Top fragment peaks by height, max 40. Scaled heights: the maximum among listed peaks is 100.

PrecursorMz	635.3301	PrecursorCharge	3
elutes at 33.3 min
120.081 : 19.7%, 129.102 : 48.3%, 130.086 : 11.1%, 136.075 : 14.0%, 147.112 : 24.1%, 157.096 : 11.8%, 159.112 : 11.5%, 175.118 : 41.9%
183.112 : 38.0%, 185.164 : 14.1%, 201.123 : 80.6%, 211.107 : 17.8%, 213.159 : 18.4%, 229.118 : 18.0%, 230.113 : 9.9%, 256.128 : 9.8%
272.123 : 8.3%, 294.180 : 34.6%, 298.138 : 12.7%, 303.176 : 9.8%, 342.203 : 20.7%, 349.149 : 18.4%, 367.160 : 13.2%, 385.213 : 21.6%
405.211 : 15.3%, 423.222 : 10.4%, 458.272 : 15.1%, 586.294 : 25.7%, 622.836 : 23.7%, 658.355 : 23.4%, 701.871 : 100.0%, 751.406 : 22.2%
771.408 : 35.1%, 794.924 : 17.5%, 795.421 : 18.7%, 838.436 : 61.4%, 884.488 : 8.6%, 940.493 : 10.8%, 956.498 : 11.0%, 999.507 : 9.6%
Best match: EVSSVSASSIQSQRPSVR (confidence 90%)
Monoisotopic mass: 1902.9759 Da; Precursor mass error: -3.9 ppm; Share of listed intensity explained: 50%; Backbone bonds with an ion: 8 of 17; Protein's organism: Mus musculus; Residues the ladder does not order: E1-V2, S8-R14, P15-V17
Fragment ions:
175.118 y1
201.123 a2
211.107 b2-H2O
229.118 b2
298.138 b3-H2O
458.272 y4
622.836 y11^2
658.355 y12^2
701.871 y13^2
751.406 y14^2
794.924 y15^2
795.421 y15^2 13C
838.436 y16^2
940.493 y8-NH3

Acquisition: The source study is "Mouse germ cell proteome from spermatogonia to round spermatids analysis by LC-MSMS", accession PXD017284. Taxon: Mus musculus. Recorded for this sample: material: male germ cells; fraction: fraction 3. Proteolysis was carried out with trypsin. Setup: Q Exactive HF, HCD.